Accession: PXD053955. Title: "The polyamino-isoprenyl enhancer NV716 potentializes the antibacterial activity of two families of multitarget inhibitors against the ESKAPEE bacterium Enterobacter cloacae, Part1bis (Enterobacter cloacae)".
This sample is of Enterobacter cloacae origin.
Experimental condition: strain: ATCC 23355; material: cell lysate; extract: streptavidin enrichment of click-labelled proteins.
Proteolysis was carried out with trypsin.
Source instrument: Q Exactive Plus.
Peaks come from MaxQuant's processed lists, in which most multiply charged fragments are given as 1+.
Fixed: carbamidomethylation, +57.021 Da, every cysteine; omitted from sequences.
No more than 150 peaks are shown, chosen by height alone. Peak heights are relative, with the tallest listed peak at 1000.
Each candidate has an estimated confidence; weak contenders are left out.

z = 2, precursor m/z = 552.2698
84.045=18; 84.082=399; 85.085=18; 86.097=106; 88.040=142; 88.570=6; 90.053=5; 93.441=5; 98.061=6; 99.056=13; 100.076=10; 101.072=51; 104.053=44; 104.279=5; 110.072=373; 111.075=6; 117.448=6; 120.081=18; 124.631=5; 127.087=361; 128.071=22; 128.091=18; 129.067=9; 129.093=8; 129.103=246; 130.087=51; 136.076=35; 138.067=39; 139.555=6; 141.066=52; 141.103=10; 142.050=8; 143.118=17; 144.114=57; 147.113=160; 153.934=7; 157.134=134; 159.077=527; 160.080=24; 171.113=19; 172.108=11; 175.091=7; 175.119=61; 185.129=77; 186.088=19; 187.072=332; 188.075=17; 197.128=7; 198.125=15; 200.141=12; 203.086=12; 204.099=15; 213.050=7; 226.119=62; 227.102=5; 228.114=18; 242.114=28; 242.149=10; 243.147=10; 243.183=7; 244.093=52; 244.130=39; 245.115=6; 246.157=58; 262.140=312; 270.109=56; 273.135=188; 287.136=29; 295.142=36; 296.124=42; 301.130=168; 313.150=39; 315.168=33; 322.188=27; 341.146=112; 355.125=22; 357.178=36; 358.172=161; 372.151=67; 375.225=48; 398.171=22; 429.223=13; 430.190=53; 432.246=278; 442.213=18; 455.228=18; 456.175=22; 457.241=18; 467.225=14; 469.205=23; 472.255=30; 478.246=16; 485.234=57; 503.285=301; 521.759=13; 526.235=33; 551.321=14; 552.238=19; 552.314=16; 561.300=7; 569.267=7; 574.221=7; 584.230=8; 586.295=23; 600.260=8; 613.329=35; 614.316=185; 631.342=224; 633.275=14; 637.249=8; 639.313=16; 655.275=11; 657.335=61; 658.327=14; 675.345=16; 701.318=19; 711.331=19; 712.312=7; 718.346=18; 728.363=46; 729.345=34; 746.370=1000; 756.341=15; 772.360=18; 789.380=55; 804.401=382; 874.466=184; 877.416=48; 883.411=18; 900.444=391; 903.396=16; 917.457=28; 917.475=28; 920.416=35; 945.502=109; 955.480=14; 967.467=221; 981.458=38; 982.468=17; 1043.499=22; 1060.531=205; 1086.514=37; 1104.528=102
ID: DAK(+43.01)DQAGIDK
Reliability: good, 90%
Formula: C44H74N14O19 | Error: -0.4 ppm | Share of listed intensity explained: 57% | Bonds covered: 8 of 9 | Neutral mass: 1102.525 Da | Stretches of unproven order: D1-A2
Fragment annotation:
  84.045 Imm-Q-NH3
  84.082 Imm-K-NH3
  85.085 Imm-K-NH3 iso1
  86.097 Imm-L/I
  88.040 a1
  101.072 Imm-Q
  129.067 int(AG)
  129.103 y1-H2O
  130.087 y1-NH3
  143.118 int(GI-CO)
  147.113 y1
  159.077 a2
  160.080 a2 iso1
  171.113 int(GI)
  187.072 b2
  188.075 b2 iso1
  242.149 int(AGI)
  243.147 int(AK(+43.01))
  244.093 int(DQ)
  244.130 y2-H2O
  245.115 y2-NH3
  262.140 y2
  287.136 int(K(+43.01)D)
  301.130 b5(2+)
  341.146 b3-NH3
  357.178 int(AGID)
  358.172 b3
  372.151 int(DQAG)
  375.225 y3
  432.246 y4
  456.175 b4-NH3
  503.285 y5
  584.230 b5-NH3
  613.329 y6-H2O
  614.316 y6-NH3
  631.342 y6
  655.275 b6-NH3
  728.363 y7-H2O
  729.345 y7-NH3
  746.370 y7
  900.444 y8-NH3
  917.475 y8